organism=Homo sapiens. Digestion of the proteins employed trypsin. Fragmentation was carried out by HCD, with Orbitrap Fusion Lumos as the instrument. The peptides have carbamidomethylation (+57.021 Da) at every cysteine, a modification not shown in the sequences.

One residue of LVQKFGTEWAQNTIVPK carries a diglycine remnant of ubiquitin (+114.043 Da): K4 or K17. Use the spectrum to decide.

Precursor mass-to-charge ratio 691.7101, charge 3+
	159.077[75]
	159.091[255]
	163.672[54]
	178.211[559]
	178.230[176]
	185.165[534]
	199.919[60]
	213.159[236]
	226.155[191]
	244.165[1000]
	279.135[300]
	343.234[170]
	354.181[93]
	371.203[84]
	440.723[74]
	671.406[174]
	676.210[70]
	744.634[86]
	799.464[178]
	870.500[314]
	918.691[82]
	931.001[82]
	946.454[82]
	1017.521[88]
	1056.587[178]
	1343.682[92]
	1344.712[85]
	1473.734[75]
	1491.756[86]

The modified residue is K4: LVQK[GG]FGTEWAQNTIVPK. The site that agrees with y2 at 244.165, y8 at 870.500 and y9 at 1056.587 is K4 and not K17.

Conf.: secure
Peak annotations:
m/z 244.165: y2
m/z 185.165: a2
m/z 870.500: y8
m/z 159.091: W immonium
m/z 213.159: b2
m/z 226.155: y2-18
m/z 1056.587: y9
m/z 799.464: y7
m/z 671.406: y6
m/z 343.234: y3
m/z 1343.682: y12
m/z 1017.521: b8
m/z 371.203: QK[GG] internal
m/z 931.001: y15^2
m/z 159.077: GT internal
m/z 1473.734: y13-17